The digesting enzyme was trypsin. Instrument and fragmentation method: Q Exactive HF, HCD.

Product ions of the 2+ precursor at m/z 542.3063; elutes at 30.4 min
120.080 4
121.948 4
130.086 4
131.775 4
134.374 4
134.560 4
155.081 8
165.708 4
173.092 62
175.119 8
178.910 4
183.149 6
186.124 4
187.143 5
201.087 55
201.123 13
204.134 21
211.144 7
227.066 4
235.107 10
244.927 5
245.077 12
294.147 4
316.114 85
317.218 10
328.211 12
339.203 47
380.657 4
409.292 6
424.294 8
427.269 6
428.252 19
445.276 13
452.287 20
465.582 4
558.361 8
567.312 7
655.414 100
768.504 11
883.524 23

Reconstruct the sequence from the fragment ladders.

Taking the precursor at m/z 542.3063 with its charge of 2+, we get a neutral mass of 1082.598 Da.

y series, C-terminal residue first, counted from water plus a proton (19.018):
y2 204.134: +185.116 = a gap that may be G + K (this step gives no order)
y3 317.218: +113.084 = L/I
y4 445.276: +128.058 = Q
y5 558.361: +113.085 = L/I
y6 655.414: +97.053 = P
y7 768.504: +113.090 = L/I
y8 883.524: +115.020 = D
Delta mass, final y ion to intact peptide (MH+): 200.08 = a gap that may be A + E (this step gives no order)

b series, read from the N-terminus, beginning at a proton (1.007):
b2 201.087: +200.080 = a gap that may be A + E (this step gives no order)
b3 316.114: +115.027 = D

The steps fix [200.080 Da]DLPLQL[185.116 Da], where a mass stands for residues that they leave open. Read L as L or I.

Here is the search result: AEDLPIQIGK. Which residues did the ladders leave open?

AE weighs 200.080, for the gap of 200.080.
GK weighs 185.116, for the gap of 185.116.
Calculated mass 1082.597 Da; observed 1082.598 Da.

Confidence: 0.99
Peaks accounted for:
y_2: 204.134
y_3: 317.218
y_4: 445.276
y_5: 558.361
y_6: 655.414
y_6^2+: 328.211
y_7: 768.504
y_8: 883.524
b_2: 201.087
b_3: 316.114
y_1-17: 130.086
y_2-18: 186.124
y_4-18: 427.269
y_4-17: 428.252
a_2: 173.092
int LP-28: 183.149
int LP: 211.144
int ED-18: 227.066
int ED: 245.077
int PIQ: 339.203
int LPIQ: 452.287